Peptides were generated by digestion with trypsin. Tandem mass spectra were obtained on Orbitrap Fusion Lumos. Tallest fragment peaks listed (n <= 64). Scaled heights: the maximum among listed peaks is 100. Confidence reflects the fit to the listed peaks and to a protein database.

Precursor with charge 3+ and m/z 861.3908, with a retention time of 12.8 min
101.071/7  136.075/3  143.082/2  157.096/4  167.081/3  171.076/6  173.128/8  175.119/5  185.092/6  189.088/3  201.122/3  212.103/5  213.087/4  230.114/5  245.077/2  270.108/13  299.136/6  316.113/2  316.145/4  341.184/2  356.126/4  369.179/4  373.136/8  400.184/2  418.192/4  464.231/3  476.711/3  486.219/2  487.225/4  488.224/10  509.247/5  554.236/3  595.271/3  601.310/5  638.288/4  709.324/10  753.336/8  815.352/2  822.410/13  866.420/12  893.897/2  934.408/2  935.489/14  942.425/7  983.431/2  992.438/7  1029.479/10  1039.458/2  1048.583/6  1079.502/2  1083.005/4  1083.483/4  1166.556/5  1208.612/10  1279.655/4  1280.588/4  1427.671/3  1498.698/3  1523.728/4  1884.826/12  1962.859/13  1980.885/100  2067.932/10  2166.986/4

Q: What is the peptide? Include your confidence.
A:
* STQTPSPPC(cam)QAFNHYLSAMASMR, 99%

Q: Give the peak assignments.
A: 101.071 is imm Q, 136.075 is imm Y, 157.096 is int(PS-CO), 167.081 is int(PS-H2O), 171.076 is b2-H2O, 173.128 is int(LS-CO), 175.119 is y1, 185.092 is int(PS), 189.088 is b2, 201.122 is int(LS), 212.103 is int(TQ-H2O), 230.114 is int(TQ), 299.136 is b3-H2O, 400.184 is b4-H2O, 418.192 is b4, 464.231 is y4, 595.271 is y5, 753.336 is y7, 866.420 is y8, 893.897 is y15^2, 942.425 is y16^2, 1029.479 is y9, 1083.005 is y19^2, 1166.556 is y10, 1280.588 is y11, 1427.671 is y12, 1498.698 is y13, 1962.859 is y17-H2O, 1980.885 is y17, 2067.932 is y18

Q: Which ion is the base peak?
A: The peak at m/z 1980.885 is the ion y17, which here means the last 17 residues (PPCQAFNHYLSAMASMR), charge 1+.

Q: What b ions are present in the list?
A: b2 and b4.

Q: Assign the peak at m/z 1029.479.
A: Identity of m/z 1029.479: y9 - the last 9 residues (YLSAMASMR), charge 1+.

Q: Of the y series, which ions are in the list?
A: y1, y4, y5, y7, y8, y9, y10, y11, y12, y13, y15, y16, y17, y18 and y19.